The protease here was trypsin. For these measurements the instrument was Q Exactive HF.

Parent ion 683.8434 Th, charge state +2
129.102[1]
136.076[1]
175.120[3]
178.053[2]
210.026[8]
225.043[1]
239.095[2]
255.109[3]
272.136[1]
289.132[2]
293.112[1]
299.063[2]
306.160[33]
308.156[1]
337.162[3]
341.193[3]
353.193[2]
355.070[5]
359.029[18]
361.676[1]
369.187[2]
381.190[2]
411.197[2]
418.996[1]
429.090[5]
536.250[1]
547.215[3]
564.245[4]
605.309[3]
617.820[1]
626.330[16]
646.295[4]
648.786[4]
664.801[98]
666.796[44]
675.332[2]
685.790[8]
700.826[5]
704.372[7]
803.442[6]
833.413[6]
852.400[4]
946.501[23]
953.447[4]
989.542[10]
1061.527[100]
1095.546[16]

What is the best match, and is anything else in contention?
DRYEVVALDMR 99%

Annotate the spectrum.
136.076	imm Y
175.120	y1
255.109	b2-NH3
272.136	b2
289.132	y2-NH3
293.112	int(YE)
306.160	y2
536.250	a4
547.215	b4-NH3
564.245	b4
605.309	y5
617.820	y10-NH3 2+
626.330	y10 2+
675.332	prec-NH3 2+
704.372	y6
803.442	y7
833.413	b7
946.501	b8
1061.527	b9
1095.546	y9

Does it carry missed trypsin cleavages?
Missed cleavages: 1; C-terminal to R2.